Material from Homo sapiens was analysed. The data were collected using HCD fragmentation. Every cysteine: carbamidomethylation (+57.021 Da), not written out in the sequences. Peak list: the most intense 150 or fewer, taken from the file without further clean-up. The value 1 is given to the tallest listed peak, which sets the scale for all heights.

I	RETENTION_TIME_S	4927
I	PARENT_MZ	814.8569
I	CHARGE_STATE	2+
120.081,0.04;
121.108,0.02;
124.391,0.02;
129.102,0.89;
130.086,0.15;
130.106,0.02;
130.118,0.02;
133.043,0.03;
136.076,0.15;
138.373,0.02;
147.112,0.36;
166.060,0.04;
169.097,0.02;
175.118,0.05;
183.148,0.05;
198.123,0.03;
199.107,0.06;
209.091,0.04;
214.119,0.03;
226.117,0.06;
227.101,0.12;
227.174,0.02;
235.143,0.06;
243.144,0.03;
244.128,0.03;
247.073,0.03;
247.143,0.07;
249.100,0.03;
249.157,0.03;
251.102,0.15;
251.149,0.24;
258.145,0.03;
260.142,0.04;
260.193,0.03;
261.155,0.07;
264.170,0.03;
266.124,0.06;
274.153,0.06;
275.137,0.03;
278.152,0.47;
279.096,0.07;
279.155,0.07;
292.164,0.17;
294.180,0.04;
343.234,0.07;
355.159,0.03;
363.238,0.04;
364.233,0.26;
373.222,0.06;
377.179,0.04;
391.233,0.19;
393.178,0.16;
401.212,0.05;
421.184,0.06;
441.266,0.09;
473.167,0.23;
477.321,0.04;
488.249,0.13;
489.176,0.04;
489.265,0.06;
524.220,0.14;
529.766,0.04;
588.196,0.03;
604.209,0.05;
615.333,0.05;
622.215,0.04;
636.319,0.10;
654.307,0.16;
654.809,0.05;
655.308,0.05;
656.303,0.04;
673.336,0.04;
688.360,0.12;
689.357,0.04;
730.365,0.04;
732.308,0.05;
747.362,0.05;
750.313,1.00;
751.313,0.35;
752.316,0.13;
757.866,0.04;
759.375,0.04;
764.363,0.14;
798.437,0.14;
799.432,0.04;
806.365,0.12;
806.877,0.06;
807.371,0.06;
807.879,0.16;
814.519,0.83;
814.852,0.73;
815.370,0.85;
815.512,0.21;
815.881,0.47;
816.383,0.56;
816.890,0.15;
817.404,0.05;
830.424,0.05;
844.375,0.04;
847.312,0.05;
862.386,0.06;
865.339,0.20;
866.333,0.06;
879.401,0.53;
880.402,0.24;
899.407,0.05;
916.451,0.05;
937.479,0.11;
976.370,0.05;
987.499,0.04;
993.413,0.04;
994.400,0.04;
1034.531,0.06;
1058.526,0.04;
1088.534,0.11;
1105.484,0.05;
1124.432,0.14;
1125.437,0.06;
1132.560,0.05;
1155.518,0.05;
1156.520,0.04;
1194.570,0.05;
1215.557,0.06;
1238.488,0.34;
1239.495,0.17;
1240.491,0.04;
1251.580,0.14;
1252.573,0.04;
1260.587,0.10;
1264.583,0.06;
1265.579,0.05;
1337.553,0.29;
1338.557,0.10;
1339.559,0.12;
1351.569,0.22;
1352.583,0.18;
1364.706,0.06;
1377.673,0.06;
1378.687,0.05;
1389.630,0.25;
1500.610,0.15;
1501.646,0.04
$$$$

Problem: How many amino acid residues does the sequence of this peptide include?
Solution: It has 13 residues.

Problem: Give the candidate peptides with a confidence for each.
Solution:
1) KYVNMQDPEMDMK, probability 99%

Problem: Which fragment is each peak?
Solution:
- 129.102: y1-H2O
- 130.086: y1-NH3
- 130.106: y1-H2O 13C
- 136.076: immonium Y
- 147.112: y1
- 199.107: internal-PE-CO
- 209.091: internal-PE-H2O
- 214.119: internal-VN
- 227.101: internal-PE
- 247.073: internal-MD
- 260.142: y2-H2O
- 264.170: a2
- 274.153: b2-H2O
- 275.137: b2-NH3
- 278.152: y2
- 279.155: y2 13C
- 292.164: b2
- 363.238: a3
- 373.222: b3-H2O
- 377.179: internal-YVN
- 391.233: b3
- 393.178: y3
- 473.167: internal-DPEM
- 488.249: b4-NH3
- 489.176: internal-NMQD
- 524.220: y4
- 604.209: internal-PEMDM
- 636.319: b5
- 732.308: y6-H2O
- 750.313: y6
- 751.313: y6 13C
- 752.316: y6 13C2
- 764.363: b6
- 814.852: parent++
- 865.339: y7
- 879.401: b7
- 880.402: b7 13C
- 976.370: y8-NH3
- 1105.484: b9
- 1124.432: y9
- 1125.437: y9 13C
- 1238.488: y10
- 1239.495: y10 13C
- 1240.491: y10 13C2
- 1337.553: y11
- 1338.557: y11 13C
- 1339.559: y11 13C2
- 1351.569: b11
- 1352.583: b11 13C
- 1500.610: y12
Probable co-eluting peptide: ARGPEEEEIGSPEPMAAPASASQK, 3+, precursor 813.72. Ions: y7 688.360, y11 1058.526, b11 1155.518, b12 1252.573